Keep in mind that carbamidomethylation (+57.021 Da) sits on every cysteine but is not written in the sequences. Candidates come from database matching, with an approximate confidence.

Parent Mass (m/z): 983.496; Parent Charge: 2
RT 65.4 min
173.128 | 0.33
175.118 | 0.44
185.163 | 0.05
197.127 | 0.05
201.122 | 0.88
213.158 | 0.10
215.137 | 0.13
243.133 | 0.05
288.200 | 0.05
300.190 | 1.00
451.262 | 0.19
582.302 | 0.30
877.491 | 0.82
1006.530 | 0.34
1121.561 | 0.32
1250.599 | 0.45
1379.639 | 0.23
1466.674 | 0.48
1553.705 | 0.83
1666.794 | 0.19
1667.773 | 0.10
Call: SLVLSSEEDEPVVMYLR
Chance of being right: 99%
Runners-up: none
PTMs: none | Intensity explained: 96% | Bonds covered: 13 of 16 | Observed mass: 1964.977 Da | Residues whose order the peaks leave open: S1-L2, P11-V13
What each peak is: a2+ at 173.128 | y1+ at 175.118 | internal LV-CO at 185.163 | internal PV at 197.127 | b2+ at 201.122 | internal LV at 213.158 | y2+ at 288.200 | b3+ at 300.190 | y3+ at 451.262 | y4+ at 582.302 | y7+ at 877.491 | y8+ at 1006.530 | y9+ at 1121.561 | y10+ at 1250.599 | y11+ at 1379.639 | y12+ at 1466.674 | y13+ at 1553.705 | y14+ at 1666.794

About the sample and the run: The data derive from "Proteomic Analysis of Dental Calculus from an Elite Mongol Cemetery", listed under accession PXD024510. Conditions of this sample: organism: Homo sapiens; material: dental calculus (archaeological); extract: SP3 protein extraction, trypsin digest. The protease here was trypsin. Instrument used: Q Exactive.